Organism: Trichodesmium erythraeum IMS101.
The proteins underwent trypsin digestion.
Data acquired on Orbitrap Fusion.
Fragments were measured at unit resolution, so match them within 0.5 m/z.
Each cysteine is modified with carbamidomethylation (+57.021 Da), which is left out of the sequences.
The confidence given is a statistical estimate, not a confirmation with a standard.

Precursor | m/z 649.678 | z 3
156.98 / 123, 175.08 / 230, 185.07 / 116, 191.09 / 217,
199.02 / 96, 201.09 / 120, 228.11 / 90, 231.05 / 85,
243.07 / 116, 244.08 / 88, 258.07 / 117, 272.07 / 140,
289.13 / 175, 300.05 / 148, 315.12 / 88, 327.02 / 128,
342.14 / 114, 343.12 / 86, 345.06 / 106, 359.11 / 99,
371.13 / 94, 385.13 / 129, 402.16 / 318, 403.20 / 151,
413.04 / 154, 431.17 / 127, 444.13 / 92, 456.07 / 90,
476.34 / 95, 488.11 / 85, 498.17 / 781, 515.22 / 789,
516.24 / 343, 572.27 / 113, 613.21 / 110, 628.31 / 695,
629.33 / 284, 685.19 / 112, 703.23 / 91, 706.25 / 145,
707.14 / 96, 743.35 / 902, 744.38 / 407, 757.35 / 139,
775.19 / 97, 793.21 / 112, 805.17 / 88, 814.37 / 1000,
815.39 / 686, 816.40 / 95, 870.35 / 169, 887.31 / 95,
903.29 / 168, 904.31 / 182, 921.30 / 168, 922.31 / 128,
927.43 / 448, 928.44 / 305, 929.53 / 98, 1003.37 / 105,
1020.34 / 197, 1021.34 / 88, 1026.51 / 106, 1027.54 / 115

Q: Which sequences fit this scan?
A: AFTEQESQVLADIIINR
Estimated confidence: almost certain, 99%

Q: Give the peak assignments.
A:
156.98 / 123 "y1-H2O", 175.08 / 230 "y1", 185.07 / 116 "?", 191.09 / 217 "a2",
199.02 / 96 "?", 201.09 / 120 "?", 228.11 / 90 "?", 231.05 / 85 "?",
243.07 / 116 "?", 244.08 / 88 "?", 258.07 / 117 "y4++", 272.07 / 140 "y2-NH3",
289.13 / 175 "y2", 300.05 / 148 "?", 315.12 / 88 "?", 327.02 / 128 "?",
342.14 / 114 "?", 343.12 / 86 "?", 345.06 / 106 "?", 359.11 / 99 "?",
371.13 / 94 "?", 385.13 / 129 "y3-NH3", 402.16 / 318 "y3", 403.20 / 151 "?",
413.04 / 154 "?", 431.17 / 127 "?", 444.13 / 92 "?", 456.07 / 90 "?",
476.34 / 95 "?", 488.11 / 85 "?", 498.17 / 781 "y4-NH3", 515.22 / 789 "y4",
516.24 / 343 "y4 13C", 572.27 / 113 "?", 613.21 / 110 "?", 628.31 / 695 "y5",
629.33 / 284 "y5 13C", 685.19 / 112 "?", 703.23 / 91 "?", 706.25 / 145 "b6",
707.14 / 96 "?", 743.35 / 902 "y6", 744.38 / 407 "y6 13C", 757.35 / 139 "?",
775.19 / 97 "b7-H2O", 793.21 / 112 "b7", 805.17 / 88 "?", 814.37 / 1000 "y7",
815.39 / 686 "?", 816.40 / 95 "?", 870.35 / 169 "?", 887.31 / 95 "?",
903.29 / 168 "b8-H2O", 904.31 / 182 "?", 921.30 / 168 "b8", 922.31 / 128 "?",
927.43 / 448 "y8", 928.44 / 305 "y8 13C", 929.53 / 98 "?", 1003.37 / 105 "?",
1020.34 / 197 "b9", 1021.34 / 88 "b9 13C", 1026.51 / 106 "y9", 1027.54 / 115 "?"

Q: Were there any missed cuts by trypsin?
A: No.